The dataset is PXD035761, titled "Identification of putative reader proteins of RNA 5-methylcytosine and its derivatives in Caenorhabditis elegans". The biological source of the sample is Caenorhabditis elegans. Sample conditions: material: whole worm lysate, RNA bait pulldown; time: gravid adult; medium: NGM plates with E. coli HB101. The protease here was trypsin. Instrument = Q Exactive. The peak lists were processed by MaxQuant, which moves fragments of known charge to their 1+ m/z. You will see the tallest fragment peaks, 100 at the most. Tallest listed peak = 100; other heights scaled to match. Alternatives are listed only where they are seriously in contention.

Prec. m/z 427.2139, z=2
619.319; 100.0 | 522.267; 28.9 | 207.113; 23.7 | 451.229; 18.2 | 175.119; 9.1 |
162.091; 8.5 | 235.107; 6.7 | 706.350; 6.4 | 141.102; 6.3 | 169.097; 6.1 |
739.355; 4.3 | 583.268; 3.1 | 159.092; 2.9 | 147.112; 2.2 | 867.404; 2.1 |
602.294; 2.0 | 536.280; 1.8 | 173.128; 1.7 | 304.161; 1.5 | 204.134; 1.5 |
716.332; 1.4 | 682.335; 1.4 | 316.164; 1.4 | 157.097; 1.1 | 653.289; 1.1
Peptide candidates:
1) FSPAFER | 99%
Mass error: +0.3 ppm; Cleavages seen: 6 of 6; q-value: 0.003; Source protein: Vitellogenin-1 (vit-1, P55155); Species: Caenorhabditis elegans; Measured neutral mass: 852.413 Da; Stretches of unproven order: none
Peak assignments:
141.102 internal PA-CO
169.097 internal PA
175.119 y1+
207.113 a2+
235.107 b2+
304.161 y2+
316.164 internal PAF
451.229 y3+
522.267 y4+
602.294 y5-NH3+
619.319 y5+
706.350 y6+